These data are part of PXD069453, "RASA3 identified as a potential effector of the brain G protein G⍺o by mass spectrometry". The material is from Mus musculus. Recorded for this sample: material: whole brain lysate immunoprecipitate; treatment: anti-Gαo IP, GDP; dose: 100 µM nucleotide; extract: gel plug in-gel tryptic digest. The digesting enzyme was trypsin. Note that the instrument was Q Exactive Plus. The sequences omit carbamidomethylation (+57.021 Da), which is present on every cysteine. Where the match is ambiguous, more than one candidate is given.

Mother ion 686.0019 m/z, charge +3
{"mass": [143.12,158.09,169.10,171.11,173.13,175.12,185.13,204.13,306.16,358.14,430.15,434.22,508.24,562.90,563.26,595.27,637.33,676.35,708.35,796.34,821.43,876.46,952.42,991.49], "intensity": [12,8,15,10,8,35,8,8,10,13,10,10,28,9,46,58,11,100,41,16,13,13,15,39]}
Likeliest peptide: APMEFGYVGIDSILEQMR
Confidence in the match: near certain
Modifications: none
Elemental formula: C91H142N22O28S2
Calculated monoisotopic mass: 2054.9805 Da
Mass error: +1.6 ppm
Bonds covered: 10 of 17
Taxon: Mus musculus
Neutral mass: 2054.984 Da
Stretches of unproven order: A1-P2, M3-Y7, V8-G9, S12-I13
Labelled peaks:
143.12 int GI-CO
158.09 y1-NH3
169.10 b2
171.11 int GI
175.12 y1
306.16 y2
358.14 int PME
434.22 y3
563.26 y4
676.35 y5
796.34 b7
876.46 y7
952.42 b9
991.49 y8